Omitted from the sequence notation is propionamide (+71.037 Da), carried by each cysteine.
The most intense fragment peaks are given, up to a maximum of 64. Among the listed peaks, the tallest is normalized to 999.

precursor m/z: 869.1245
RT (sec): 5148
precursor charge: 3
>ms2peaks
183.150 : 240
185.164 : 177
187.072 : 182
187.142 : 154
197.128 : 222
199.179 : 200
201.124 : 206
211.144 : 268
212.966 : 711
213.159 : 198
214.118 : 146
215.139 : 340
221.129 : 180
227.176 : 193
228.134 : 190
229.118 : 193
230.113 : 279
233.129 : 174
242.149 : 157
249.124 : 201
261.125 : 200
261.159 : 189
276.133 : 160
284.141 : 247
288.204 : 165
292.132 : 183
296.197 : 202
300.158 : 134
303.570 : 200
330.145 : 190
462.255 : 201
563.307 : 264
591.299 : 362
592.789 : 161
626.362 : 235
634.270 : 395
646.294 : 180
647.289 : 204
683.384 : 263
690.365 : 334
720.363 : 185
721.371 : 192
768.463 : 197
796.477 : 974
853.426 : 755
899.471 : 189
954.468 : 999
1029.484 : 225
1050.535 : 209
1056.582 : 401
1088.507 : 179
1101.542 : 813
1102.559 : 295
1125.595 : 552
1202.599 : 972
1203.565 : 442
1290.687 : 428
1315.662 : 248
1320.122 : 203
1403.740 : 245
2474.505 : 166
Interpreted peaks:
mz,ion
183.150,int LP-CO
185.164,a(2)
187.142,int LT-CO
197.128,int LT-H2O
201.124,int SI
211.144,int LP
213.159,b(2)
215.139,int LT
221.129,int TF-CO
229.118,int VE
233.129,int PY-CO
249.124,int TF
261.125,int PY
261.159,int FL
462.255,y(4)
563.307,b(10)-H2O 2+
591.299,y(5)
592.789,y(10)-H2O 2+
626.362,b(5)
683.384,b(6)
690.365,y(6)
796.477,b(7)
853.426,y(7)
954.468,y(8)
1056.582,b(9)
1101.542,y(9)
1125.595,b(10)-H2O
1202.599,y(10)
1290.687,b(11)
1315.662,y(11)
Plausible peptides:
#1 LVYHLGLPYSFLTFTYVEDSIK | high, 99%
Calculated mass: 2604.3516 Da
Error: +0.0 ppm
Backbone bonds with an ion: 13 of 21
Neutral mass: 2604.352 Da

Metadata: This sample is of Bos taurus origin. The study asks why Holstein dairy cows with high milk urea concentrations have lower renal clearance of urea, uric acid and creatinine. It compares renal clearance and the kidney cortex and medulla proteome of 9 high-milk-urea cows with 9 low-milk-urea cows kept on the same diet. Conditions of this sample: strain: German Holstein; material: kidney cortex and medulla; medium: total mixed ration, 15% crude protein. The digest was prepared with trypsin. Analysis was carried out on Q Exactive HF.